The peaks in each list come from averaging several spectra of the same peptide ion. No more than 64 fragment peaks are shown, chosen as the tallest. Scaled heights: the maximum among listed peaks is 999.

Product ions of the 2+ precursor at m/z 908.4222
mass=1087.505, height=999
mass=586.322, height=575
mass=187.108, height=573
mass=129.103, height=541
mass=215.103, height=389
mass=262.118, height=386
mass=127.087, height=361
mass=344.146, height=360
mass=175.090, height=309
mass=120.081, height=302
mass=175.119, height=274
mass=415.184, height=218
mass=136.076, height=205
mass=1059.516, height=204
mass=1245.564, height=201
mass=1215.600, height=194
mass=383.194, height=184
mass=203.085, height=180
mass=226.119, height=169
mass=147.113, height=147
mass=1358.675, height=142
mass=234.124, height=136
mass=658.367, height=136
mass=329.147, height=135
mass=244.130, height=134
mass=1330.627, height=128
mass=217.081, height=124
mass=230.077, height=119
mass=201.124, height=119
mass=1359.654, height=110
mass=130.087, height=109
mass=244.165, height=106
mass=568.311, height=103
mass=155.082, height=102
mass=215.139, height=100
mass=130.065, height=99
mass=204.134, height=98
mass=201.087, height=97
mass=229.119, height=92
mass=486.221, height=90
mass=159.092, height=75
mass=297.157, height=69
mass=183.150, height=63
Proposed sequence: DVEAADKPFEFFMNR
Reliability: very strong
Modified residues: none; Chemical formula: C82H118N20O25S; Theoretical neutral mass: 1814.8298 Da; Matched intensity: 38%; Order not fixed by the main ion series: D1-V2, P8-N14
Fragment annotation: 1087.51: y8, 187.11: a2, 215.10: b2, 344.15: b3, 120.08: Imm-F, 175.12: y1, 415.18: b4, 1215.60: y9, 1330.63: y10, 486.22: b5

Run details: Organism(s): Escherichia coli. Ions fragmented via HCD.